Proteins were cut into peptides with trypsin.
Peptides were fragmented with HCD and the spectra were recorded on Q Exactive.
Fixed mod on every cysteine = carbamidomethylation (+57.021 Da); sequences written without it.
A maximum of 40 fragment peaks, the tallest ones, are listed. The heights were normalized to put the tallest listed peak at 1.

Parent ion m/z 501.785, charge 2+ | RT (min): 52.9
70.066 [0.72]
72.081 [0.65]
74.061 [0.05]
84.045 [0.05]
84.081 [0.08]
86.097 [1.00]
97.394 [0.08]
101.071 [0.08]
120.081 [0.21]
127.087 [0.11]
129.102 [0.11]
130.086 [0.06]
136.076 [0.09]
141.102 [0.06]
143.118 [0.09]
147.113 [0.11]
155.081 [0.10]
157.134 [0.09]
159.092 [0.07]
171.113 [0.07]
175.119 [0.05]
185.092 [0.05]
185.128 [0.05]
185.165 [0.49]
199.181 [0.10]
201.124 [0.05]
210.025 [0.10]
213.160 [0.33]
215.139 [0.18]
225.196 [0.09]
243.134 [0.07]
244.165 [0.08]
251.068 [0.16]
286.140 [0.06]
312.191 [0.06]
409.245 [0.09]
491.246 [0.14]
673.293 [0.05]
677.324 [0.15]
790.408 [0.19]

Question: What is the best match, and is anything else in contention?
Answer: VLLWSQEK
Certainty: secure
Alternative assignments: n/a

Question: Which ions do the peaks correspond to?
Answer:
| m/z | ion |
|---|---|
| 72.081 | imm(V) |
| 84.045 | imm(E-18) |
| 84.081 | imm(K-17) |
| 86.097 | imm(L/I) |
| 101.071 | imm(Q) |
| 129.102 | y1-18 |
| 130.086 | y1-17 |
| 147.113 | y1 |
| 159.092 | imm(W) |
| 185.165 | a2 |
| 213.160 | b2 |
| 491.246 | y4 |
| 677.324 | y5 |
| 790.408 | y6 |

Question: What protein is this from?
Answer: Opine dehydrogenase domain-containing protein (PLOB_00047653, A0ABN8PTI7), residues 431 to 438; it is shared, with other genes numbering 1.

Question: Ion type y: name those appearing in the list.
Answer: y1, y4, y5 and y6.

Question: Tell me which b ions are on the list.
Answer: b2.